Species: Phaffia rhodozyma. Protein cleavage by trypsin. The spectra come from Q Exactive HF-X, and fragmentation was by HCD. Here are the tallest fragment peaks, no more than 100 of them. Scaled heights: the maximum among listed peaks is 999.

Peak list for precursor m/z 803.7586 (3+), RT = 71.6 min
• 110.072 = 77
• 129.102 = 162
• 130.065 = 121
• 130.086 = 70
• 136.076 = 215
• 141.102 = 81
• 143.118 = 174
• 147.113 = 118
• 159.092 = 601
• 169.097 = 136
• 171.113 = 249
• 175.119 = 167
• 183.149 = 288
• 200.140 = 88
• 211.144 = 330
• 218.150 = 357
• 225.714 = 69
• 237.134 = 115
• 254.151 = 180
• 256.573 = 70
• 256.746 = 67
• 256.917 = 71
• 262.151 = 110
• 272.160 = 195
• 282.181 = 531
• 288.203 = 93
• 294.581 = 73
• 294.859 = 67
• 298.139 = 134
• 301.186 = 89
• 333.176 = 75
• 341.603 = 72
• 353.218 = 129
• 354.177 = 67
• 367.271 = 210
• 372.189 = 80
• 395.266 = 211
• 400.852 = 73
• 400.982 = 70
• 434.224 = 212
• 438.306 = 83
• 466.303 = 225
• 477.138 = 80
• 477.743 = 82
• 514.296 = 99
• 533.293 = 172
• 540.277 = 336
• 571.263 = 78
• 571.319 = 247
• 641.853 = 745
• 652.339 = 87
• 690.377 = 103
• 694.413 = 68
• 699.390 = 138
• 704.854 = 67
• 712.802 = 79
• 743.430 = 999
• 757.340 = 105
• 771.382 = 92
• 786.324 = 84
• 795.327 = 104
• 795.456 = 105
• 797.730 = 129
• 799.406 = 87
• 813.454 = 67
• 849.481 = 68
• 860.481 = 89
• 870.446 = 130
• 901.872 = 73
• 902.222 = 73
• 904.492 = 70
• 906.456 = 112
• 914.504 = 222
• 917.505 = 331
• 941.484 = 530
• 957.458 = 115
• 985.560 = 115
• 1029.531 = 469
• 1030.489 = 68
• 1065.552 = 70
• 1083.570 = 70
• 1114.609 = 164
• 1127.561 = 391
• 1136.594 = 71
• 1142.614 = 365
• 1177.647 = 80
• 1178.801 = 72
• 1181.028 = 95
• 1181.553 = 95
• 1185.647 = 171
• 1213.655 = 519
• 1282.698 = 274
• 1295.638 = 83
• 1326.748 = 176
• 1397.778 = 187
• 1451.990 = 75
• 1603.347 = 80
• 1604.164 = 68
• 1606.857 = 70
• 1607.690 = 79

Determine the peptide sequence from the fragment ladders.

The precursor ion (m/z 803.7586, charge 3+) has a neutral mass of 2408.254 Da.

y ions, from the C-terminus, starting at water plus a proton (19.018):
y1 147.113: +128.095 = K
y2 218.150: +71.037 = A
y3 333.176: +115.026 = D
y4 434.224: +101.048 = T
y5 533.293: +99.069 = V
y7 743.430: +210.137 = a gap that fits L/I + P (order open)
y? 985.560: +242.130 = a gap that fits E + L/I, or K + N (order open)
y? 1114.609: +129.049 = E
y? 1185.647: +71.038 = A
y? 1282.698: +97.051 = P
Step from the final y ion to the whole peptide (MH+): 1126.56 = a stretch that the mass alone does not identify

b ladder as read from the N-terminus, with a proton (1.007) as the base:
b2 171.113: +170.106 = a gap that fits A + V, or G + L/I (order open)
b3 272.160: +101.047 = T
b? 652.339: +380.179 = a stretch that the mass alone does not identify
b? 799.406: +147.067 = F
b? 870.446: +71.040 = A
b? 941.484: +71.038 = A
b? 1127.561: +186.077 = W

Combined: <170.106>T<380.179>FAAWPAE<242.130><210.137>VTDAK. These steps give only the mass of each gap.

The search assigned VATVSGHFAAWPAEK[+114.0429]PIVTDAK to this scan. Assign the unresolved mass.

VA weighs 170.106, for the gap of 170.106.
VSGH weighs 380.181, for the gap of 380.179.
K[+114.0429] weighs 242.138, for the gap of 242.130.
PI weighs 210.137, for the gap of 210.137.
The whole peptide comes to 2408.249 Da, against 2408.254 measured.

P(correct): 99%
Ion assignments:
mz,ion
110.072,immonium H
129.102,y1-18
130.086,y1-17
143.118,a2
147.113,y1
159.092,immonium W
171.113,b2
200.140,y2-18
218.150,y2
254.151,b3-18
272.160,b3
298.139,int. PAE
333.176,y3
353.218,b4-18
434.224,y4
533.293,y5
540.277,int. PAEK[+114.0429]
641.853,y11^2
652.339,b7
743.430,y7
799.406,b8
870.446,b9
941.484,b10
985.560,y8
1114.609,y9
1127.561,b11
1185.647,y10
1282.698,y11